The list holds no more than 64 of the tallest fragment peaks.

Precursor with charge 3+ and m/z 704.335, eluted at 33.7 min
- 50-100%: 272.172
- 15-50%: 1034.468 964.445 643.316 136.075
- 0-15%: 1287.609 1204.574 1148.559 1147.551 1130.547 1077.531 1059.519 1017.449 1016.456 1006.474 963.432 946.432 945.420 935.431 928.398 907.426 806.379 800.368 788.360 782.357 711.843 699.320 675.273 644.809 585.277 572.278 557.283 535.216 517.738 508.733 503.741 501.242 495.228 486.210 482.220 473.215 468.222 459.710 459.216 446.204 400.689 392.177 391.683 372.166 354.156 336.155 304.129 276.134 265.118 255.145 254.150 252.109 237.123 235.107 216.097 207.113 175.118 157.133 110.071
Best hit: SFHNVNTYAIGTYAANDPR - 99%
Modified residues: none; Formula: C93H135N27O30; Monoisotopic mass: 2109.9868 Da; Intensity explained: 92%; Backbone bonds with an ion: 16 of 18; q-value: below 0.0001; Measured neutral mass: 2109.983 Da; Order not shown by the fragments: S1-F2, N16-D17
Fragment matches: 110.071 -> imm(H) | 136.075 -> imm(Y) | 175.118 -> y1 | 207.113 -> a2 | 216.097 -> int. NT | 235.107 -> b2 | 237.123 -> int. TY-CO | 252.109 -> int. HN | 255.145 -> y2-NH3 | 265.118 -> int. TY | 272.172 -> y2 | 336.155 -> int. TYA | 354.156 -> b3-H2O | 372.166 -> b3 | 391.683 -> b7-H2O^2 | 392.177 -> b7-NH3^2 | 400.689 -> b7^2 | 473.215 -> b8-H2O^2 | 482.220 -> b8^2 | 486.210 -> b4 | 501.242 -> y4 | 508.733 -> b9-H2O^2 | 517.738 -> b9^2 | 557.283 -> a5 | 572.278 -> y5 | 585.277 -> b5 | 643.316 -> y6 | 699.320 -> b6 | 782.357 -> b7-H2O | 800.368 -> b7 | 806.379 -> y7 | 907.426 -> y8 | 935.431 -> a8 | 945.420 -> b8-H2O | 946.432 -> y9-H2O | 963.432 -> b8 | 964.445 -> y9 | 1006.474 -> a9 | 1016.456 -> b9-H2O | 1017.449 -> b9-NH3 | 1034.468 -> b9 | 1059.519 -> y10-H2O | 1077.531 -> y10 | 1147.551 -> b10 | 1148.559 -> y11 | 1204.574 -> b11 | 1287.609 -> b12-H2O

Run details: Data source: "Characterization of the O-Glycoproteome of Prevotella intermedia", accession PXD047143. The sample originates from Prevotella intermedia ATCC 25611 = DSM 20706. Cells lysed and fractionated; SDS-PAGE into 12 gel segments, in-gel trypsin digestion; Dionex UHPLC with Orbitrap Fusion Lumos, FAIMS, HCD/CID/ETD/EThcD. Sample conditions: strain: ATCC 25611. Proteins were digested with trypsin. Spectra from Orbitrap Fusion Lumos.